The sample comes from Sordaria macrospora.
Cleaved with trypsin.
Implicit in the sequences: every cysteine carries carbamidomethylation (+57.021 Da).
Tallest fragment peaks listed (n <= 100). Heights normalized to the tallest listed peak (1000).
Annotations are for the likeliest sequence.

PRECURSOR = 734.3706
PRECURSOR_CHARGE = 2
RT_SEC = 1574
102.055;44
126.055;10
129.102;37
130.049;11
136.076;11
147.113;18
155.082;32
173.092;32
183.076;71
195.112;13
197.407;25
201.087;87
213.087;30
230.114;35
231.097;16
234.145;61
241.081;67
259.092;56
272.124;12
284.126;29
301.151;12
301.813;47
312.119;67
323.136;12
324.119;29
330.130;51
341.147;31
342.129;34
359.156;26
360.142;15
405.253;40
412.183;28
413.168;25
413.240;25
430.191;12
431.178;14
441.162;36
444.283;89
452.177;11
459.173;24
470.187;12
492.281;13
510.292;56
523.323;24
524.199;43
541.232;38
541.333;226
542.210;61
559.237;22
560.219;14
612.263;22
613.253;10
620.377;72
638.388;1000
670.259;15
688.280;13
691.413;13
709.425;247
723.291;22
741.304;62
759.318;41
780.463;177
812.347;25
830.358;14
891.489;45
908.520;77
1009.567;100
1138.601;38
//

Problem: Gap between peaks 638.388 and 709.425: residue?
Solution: The gap comes to 71.037. The residue that fits is alanine (A), residue mass 71.037.

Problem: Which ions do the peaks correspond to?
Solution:
147.113  y1 +K
234.145  y2 +S
444.283  y4 +PL
541.333  y5 +P
638.388  y6 +P
709.425  y7 +A
780.463  y8 +A
908.520  y9 +Q
1009.567  y10 +T
1138.601  y11 +E
201.087  b2 +EA
330.130  b3 +E
459.173  b4 +E
560.219  b5 +T
688.280  b6 +Q
759.318  b7 +A
830.358  b8 +A
129.102  y1-H2O
523.323  y5-H2O
620.377  y6-H2O
691.413  y7-H2O
891.489  y9-NH3
183.076  b2-H2O
312.119  b3-H2O
441.162  b4-H2O
542.210  b5-H2O
741.304  b7-H2O
812.347  b8-H2O
102.055  a1
173.092  a2
431.178  a4
195.112  PP internal
213.087  ET-H2O internal
230.114  TQ internal
231.097  ET internal
241.081  EE-H2O internal
259.092  EE internal
301.151  TQA internal
341.147  ETQ-H2O internal
342.129  EET-H2O internal
359.156  ETQ internal
360.142  EET internal
405.253  PPPL internal
430.191  ETQA internal
492.281  PPPLS internal

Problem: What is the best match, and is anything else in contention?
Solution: EAEETQAAPPPLSK 0.99